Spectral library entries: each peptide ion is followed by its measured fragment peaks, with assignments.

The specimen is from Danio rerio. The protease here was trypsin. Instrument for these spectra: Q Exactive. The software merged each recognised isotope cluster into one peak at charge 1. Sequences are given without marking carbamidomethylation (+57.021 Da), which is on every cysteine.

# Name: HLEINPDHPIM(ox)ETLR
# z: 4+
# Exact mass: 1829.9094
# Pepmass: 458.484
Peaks
102.055  12 <E immonium>
110.071  100 <H immonium>
119.082  9
120.081  39
129.102  14
130.086  6
136.075  29
140.070  8
147.113  21
158.092  7 <y1-NH3+>
173.128  7
175.119  26 <y1+>
183.148  13
185.092  12
185.165  23
195.077  19
199.180  28
201.123  6
213.159  17
223.155  18 <a2+>
224.138  6
227.176  15
230.114  18
247.107  15
251.150  77 <b2+>
253.093  10 <internal DH>
265.118  11
267.029  23
284.056  73
286.053  5
288.203  15 <y2+>
293.077  7
310.176  24
338.097  6
350.146  19 <internal PDH>
362.182  77 <b3-H2O+>
379.209  6
380.192  52 <b3+>
387.540  6
389.249  9 <y3+>
442.237  6
465.282  8 <a4+>
465.761  6
475.266  9 <b4-H2O+>
493.278  19 <b4+>
506.240  8
506.768  7 <y8++>
507.263  6
510.292  42
518.291  20 <y4+>
532.287  28
580.805  7
601.327  14 <y5-CH4SO+>
623.373  17
665.326  6 <y5+>
714.417  6 <y6-CH4SO+>
777.420  6
811.465  51 <y7-CH4SO+>
847.428  5 <y14++>
875.463  23 <y7+>
918.466  9
1142.591  10
1206.582  7 <y10-H2O+>
1224.603  24 <y10+>
Probability correct: 99%

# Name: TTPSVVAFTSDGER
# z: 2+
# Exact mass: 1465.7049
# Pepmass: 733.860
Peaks
101.071  5
102.055  12 <E immonium>
110.071  9
120.081  15 <F immonium>
129.102  29
130.086  28
136.075  14
147.113  16
157.097  19
159.076  6 <internal GE-CO>
159.091  7
167.081  22
171.112  19 <internal VA>
172.072  5
175.087  6
175.106  11 <a2+>
175.120  18 <y1+>
185.092  36 <b2-H2O+>
187.071  8 <internal GE>
203.103  16 <b2+>
215.139  36
226.118  6
238.156  5
243.133  17
255.145  8
261.155  12
266.150  47 <internal PSV-H2O>
272.171  28
277.085  6
284.055  6
284.160  46 <internal PSV>
300.156  12 <b3+>
332.192  12
334.108  7
355.196  5
355.233  12
361.182  31 <y3+>
369.177  7 <b4-H2O+>
383.230  15 <internal PSVV>
447.204  5
450.233  4
454.266  7 <internal PSVVA>
548.266  17
559.319  21
563.243  10 <y5+>
664.289  29 <y6+>
674.342  13
718.373  20
759.432  4
811.356  53 <y7+>
821.417  29
832.413  20
882.393  100 <y8+>
950.457  23
981.462  95 <y9+>
1018.485  18
1051.492  9
1080.524  23 <y10+>
1108.509  16
1167.564  15 <y11+>
1168.553  9
1175.566  6
1223.550  33
1264.617  50 <y12+>
Probability correct: 99%

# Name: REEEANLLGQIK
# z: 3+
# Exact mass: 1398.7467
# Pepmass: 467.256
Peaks
101.071  12 <Q immonium>
102.055  10 <E immonium>
110.072  31
116.071  3
120.081  19
127.087  8
129.102  22 <y1-H2O+>
130.086  13 <y1-NH3+>
133.076  3
136.076  15
143.118  6
147.112  25 <y1+>
155.081  9
169.134  5
173.128  8
175.119  6
183.113  9
186.087  25
187.107  3
187.144  8
199.180  7
200.139  6
201.123  10
207.112  4
215.138  14
217.136  3
223.107  3
229.120  3
233.149  6
235.107  4
254.149  5
260.197  22 <y2+>
267.029  31
284.056  100
286.150  3 <b2+>
294.148  5
296.149  6
299.170  12 <internal ANL>
308.139  4 <b5++>
324.147  4
330.179  3
334.054  4
341.078  4
345.685  4
380.188  3
409.053  11
415.195  9 <b3+>
438.744  3
445.276  62 <y4+>
516.240  4 <a4+>
544.234  41 <b4+>
558.362  35 <y5+>
575.348  4
587.279  5 <a5+>
615.272  18 <b5+>
648.357  4
671.442  7 <y6+>
729.316  55 <b6+>
779.428  4
814.396  12
825.368  5 <b7-NH3+>
836.449  5
842.396  8 <b7+>
1024.962  3
Probability correct: 99%